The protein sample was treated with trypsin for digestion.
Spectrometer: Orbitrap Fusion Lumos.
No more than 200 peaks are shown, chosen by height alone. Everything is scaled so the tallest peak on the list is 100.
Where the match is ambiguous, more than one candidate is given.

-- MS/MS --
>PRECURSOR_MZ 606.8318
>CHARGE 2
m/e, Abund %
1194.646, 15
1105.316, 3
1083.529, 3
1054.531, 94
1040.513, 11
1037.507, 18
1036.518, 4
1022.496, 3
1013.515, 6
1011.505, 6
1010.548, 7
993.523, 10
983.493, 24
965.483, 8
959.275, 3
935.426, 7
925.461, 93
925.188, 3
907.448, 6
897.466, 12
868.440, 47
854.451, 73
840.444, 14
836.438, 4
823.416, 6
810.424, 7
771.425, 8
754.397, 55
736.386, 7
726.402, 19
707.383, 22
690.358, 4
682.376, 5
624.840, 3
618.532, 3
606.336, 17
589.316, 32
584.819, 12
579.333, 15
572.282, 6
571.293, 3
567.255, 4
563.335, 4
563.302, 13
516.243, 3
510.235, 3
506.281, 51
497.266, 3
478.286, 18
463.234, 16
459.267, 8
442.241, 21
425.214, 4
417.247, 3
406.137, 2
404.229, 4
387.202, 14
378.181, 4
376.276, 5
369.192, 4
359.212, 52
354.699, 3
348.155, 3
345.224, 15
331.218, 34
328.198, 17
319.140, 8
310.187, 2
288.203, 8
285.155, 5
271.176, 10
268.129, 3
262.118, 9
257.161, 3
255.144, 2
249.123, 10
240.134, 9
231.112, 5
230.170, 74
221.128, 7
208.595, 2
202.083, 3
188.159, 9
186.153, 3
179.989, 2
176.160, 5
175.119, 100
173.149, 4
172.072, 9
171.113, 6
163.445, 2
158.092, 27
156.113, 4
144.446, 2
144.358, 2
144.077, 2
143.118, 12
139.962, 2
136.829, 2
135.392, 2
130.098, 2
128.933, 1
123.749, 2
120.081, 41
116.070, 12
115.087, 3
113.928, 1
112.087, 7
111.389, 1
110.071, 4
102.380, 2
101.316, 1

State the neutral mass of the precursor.
Result 1211.649 Da; calc: (m/z − 1.00728) × 2.

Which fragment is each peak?
y1 175.119, y2 288.203, y3 345.224, y4 459.267, y6 707.383, y7 854.451, b1 359.212, b2 506.281, b4 754.397, b5 868.440, b6 925.461, y1-NH3 158.092, y2-NH3 271.176, y3-NH3 328.198, y4-NH3 442.241, y6-NH3 690.358, y7-H2O 836.438, b3-H2O 589.316, b4-H2O 736.386, b6-H2O 907.448, a1 331.218, a2 478.286, a3 579.333, a4 726.402, a5 840.444, a6 897.466, int GI-CO 143.118, int NG-CO 144.077, int GI 171.113, int NG 172.072, int FT-CO 221.128, int FT-H2O 231.112, int FT 249.123, int FN 262.118, int NGI 285.155, int FNG 319.140, int FTFN 510.235, immonium R-NH3 112.087, immonium F 120.081, cleaved tag 230.170

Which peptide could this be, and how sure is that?
[TMT6plex]-EFTFNGIR (secure)

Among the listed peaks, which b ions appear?
b1, b2, b4, b5 and b6.

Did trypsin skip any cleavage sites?
Zero missed sites.

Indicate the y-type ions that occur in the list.
y1, y2, y3, y4, y6 and y7.